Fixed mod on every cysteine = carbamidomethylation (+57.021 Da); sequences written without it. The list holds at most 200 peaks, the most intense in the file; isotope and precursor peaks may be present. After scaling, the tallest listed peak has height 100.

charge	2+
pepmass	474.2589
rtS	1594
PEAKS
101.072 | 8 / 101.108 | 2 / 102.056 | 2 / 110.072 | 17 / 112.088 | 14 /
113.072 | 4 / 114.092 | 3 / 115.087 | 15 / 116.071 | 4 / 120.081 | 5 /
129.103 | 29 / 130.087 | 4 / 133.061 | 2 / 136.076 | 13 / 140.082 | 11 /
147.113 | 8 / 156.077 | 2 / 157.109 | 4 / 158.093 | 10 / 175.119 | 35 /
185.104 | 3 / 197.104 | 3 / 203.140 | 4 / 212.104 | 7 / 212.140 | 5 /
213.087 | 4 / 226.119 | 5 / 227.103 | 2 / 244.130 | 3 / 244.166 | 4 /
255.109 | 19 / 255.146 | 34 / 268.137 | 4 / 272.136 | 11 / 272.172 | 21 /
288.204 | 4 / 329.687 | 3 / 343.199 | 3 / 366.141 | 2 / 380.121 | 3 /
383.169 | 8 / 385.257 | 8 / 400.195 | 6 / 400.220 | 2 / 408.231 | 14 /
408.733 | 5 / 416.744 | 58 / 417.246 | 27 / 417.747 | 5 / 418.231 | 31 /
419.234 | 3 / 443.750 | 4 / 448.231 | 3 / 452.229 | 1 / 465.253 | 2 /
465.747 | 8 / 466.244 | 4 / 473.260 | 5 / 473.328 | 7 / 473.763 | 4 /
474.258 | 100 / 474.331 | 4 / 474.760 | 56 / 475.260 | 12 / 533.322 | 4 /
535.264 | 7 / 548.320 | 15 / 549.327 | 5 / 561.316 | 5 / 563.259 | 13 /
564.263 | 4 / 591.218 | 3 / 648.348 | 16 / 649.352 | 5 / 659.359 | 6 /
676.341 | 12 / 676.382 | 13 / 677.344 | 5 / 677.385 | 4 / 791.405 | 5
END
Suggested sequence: DRQYLPR - very strong
Modifications: none
Molecular formula: C41H66N14O12
Monoisotopic mass: 946.4985 Da
Error: +5.0 ppm
Share of listed intensity explained: 71%
Precursor neutral mass: 946.503 Da
Fragment annotation:
m/z 101.072: imm(Q)
m/z 112.088: imm(R-NH3)
m/z 136.076: imm(Y)
m/z 157.109: y1-H2O
m/z 158.093: y1-NH3
m/z 175.119: y1
m/z 255.109: b2-NH3
m/z 255.146: y2-NH3
m/z 272.136: b2
m/z 272.172: y2
m/z 383.169: b3-NH3
m/z 385.257: y3
m/z 400.195: b3
m/z 408.231: y6-NH3 2+
m/z 408.733: y6-NH3 2+ M+1
m/z 416.744: y6 2+
m/z 417.246: y6 2+ M+1
m/z 417.747: y6 2+ M+2
m/z 448.231: internal RQY
m/z 465.253: precursor-H2O 2+
m/z 465.747: precursor-NH3 2+
m/z 466.244: precursor-NH3 2+ M+1
m/z 474.258: precursor 2+
m/z 474.760: precursor 2+ M+1
m/z 475.260: precursor 2+ M+2
m/z 535.264: a4
m/z 548.320: y4
m/z 549.327: y4 M+1
m/z 561.316: internal RQYL
m/z 563.259: b4
m/z 564.263: b4 M+1
m/z 648.348: a5
m/z 649.352: a5 M+1
m/z 659.359: y5-NH3
m/z 676.341: b5
m/z 676.382: y5
m/z 677.344: b5 M+1
m/z 677.385: y5 M+1

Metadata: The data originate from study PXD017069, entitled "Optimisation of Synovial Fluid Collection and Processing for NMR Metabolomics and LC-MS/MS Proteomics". This one is from Equus caballus. Sample details: material: synovial fluid; digestion: Lys-C then trypsin. The proteins underwent trypsin digestion. MS/MS acquired on Q Exactive.